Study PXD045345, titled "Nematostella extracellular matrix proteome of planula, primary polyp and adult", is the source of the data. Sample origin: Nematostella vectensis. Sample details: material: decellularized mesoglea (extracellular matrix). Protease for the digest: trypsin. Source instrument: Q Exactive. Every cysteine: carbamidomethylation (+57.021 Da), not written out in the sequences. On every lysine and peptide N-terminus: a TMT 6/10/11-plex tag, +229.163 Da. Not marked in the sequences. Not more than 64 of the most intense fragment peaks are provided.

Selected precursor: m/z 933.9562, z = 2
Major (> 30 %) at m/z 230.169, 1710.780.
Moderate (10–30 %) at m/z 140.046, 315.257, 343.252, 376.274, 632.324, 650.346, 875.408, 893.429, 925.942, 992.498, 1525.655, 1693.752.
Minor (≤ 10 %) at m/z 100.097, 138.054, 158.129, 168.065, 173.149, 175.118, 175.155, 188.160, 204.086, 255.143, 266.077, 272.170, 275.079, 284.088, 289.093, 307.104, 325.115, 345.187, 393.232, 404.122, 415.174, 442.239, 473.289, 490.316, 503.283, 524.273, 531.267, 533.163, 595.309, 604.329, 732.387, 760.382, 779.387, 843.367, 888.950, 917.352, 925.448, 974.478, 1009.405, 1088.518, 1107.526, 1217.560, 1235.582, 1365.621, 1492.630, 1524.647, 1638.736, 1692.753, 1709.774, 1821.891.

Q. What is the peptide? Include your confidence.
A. ICEQDVNECNK (almost certain, 99%)

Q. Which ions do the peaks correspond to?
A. 230.169 (intact tag), 315.257 (a1), 343.252 (b1), 376.274 (y1), 404.122 (internal NEC), 473.289 (y2-NH3), 490.316 (y2), 503.283 (b2), 533.163 (internal CEQD), 604.329 (a3), 632.324 (b3), 650.346 (y3), 732.387 (a4), 760.382 (b4), 779.387 (y4), 875.408 (b5), 893.429 (y5), 925.448 (p-NH3(2+)), 974.478 (b6), 992.498 (y6), 1088.518 (b7), 1107.526 (y7), 1217.560 (b8), 1235.582 (y8), 1524.647 (y10)